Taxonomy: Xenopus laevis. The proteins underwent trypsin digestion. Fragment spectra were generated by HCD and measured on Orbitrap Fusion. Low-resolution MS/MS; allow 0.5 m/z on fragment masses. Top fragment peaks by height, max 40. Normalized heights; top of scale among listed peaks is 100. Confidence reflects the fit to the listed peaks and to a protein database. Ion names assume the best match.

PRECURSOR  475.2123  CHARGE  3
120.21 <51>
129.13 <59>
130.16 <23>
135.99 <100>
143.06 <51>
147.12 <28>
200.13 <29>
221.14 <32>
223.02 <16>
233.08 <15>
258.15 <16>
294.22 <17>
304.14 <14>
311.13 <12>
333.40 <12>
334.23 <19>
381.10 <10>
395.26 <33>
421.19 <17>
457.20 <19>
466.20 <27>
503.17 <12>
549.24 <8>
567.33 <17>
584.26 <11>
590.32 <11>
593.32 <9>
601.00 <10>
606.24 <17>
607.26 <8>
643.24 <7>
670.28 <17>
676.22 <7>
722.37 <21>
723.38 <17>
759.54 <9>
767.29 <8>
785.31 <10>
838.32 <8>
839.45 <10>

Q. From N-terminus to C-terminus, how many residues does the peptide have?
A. Length: 13 residues.

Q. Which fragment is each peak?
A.
mz,ion
120.21,imm(F)
129.13,y1-H2O
135.99,imm(Y)
143.06,a2
147.12,y1
294.22,y2
334.23,b3
395.26,y3
421.19,b4
466.20,y4
549.24,y5-H2O
567.33,y5
670.28,y6
767.29,y7-H2O
785.31,y7

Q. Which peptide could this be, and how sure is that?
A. GLYSAFDCTATM(+15.99)K (0.99)

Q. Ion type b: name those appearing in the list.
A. b3 and b4.

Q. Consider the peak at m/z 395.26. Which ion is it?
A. m/z 395.26 is identified as y3, representing the last 3 residues (TMK), charge 1+.

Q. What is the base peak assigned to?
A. m/z 135.99 corresponds to imm(Y), i.e. the immonium ion of tyrosine.